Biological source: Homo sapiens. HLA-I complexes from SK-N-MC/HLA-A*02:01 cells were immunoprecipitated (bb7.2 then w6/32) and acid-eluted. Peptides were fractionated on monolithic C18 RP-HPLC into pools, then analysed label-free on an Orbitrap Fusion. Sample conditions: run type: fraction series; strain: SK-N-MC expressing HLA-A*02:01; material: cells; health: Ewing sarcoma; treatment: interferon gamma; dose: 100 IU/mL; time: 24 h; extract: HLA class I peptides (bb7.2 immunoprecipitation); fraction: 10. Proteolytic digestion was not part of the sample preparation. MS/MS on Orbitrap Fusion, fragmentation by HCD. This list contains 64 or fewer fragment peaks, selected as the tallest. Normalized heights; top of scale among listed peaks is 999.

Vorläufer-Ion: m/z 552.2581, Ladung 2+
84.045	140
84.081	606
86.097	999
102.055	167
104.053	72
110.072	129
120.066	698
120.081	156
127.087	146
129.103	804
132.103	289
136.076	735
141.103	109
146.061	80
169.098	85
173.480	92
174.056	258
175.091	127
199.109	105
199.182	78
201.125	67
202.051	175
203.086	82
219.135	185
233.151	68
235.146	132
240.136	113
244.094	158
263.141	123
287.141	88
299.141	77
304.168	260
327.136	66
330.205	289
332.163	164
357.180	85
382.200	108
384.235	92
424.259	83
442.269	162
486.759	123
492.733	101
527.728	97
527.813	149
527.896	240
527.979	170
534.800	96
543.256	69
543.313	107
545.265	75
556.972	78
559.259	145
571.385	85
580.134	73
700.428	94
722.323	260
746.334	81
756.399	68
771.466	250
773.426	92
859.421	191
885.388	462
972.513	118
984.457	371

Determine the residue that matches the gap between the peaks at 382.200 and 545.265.
Peak-to-peak difference 163.065; matches tyrosine (Y), residue mass 163.063.

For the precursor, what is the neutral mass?
With 1.00728 as the proton mass, (m/z − 1.00728) × 2 = 1102.502 Da.

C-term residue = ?
The residue is threonine (T).

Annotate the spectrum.
120.07 y1; 219.14 y2; 382.20 y3; 545.27 y4; 203.09 b2; 559.26 b5; 722.32 b6; 885.39 b7; 984.46 b8; 102.06 y1-H2O; 201.13 y2-H2O; 175.09 a2; 543.26 precursor-H2O++; 357.18 int DQL; 84.05 Q-NH3 immonium; 86.10 L/I immonium; 104.05 M immonium; 136.08 Y immonium

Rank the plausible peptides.
AMDQLYYVT
Est. probability: 0.99